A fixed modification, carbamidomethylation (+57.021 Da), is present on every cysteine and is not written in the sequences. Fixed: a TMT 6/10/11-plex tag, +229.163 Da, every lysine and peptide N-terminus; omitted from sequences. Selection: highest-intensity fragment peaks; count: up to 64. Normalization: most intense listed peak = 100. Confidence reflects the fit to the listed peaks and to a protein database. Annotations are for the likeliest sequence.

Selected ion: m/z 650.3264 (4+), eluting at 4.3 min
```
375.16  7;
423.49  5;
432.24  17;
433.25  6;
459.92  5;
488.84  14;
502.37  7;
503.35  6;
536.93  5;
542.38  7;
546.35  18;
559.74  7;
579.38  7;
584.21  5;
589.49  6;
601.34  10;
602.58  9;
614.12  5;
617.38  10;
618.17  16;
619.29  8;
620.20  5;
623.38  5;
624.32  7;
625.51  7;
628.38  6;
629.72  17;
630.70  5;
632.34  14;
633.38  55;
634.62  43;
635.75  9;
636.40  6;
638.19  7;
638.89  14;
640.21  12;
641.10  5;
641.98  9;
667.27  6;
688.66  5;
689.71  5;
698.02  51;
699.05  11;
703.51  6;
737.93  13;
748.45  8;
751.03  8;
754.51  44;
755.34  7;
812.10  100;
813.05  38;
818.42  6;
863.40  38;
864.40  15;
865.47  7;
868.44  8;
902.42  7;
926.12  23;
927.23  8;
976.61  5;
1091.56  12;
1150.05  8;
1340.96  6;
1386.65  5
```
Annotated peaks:
432.24,b5++
488.84,b6++
502.37,y9++
546.35,b7++
559.74,y10++
601.34,b3
633.38,y11++
636.40,y6-H2O
698.02,y12++
748.45,b4
754.51,y13++
812.10,y14++
863.40,b5
864.40,b5 isotope
868.44,y15++
926.12,y16++
976.61,b6
1091.56,b7
First choice: QQDM(+15.99)DLDIEFDVHLGIAHTR (fairly high)
PTMs: oxidation on M4; Chemical formula: C109[13C]4H177N30[15N]O37S; Error: +0.7 ppm; Share of listed intensity explained: 51%; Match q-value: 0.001; From protein: Glutamine--fructose-6-phosphate aminotransferase [isomerizing] 1 (GFPT1, Q06210); Species: Homo sapiens; Residues whose order the peaks leave open: Q1-D3, V12-R20

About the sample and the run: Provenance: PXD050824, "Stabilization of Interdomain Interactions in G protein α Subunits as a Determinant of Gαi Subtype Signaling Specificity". The sample analysed here came from Homo sapiens. Proteins were digested with trypsin. Mass spectrometer Orbitrap Fusion, fragmentation CID. Fragment m/z values are accurate only to about 0.5.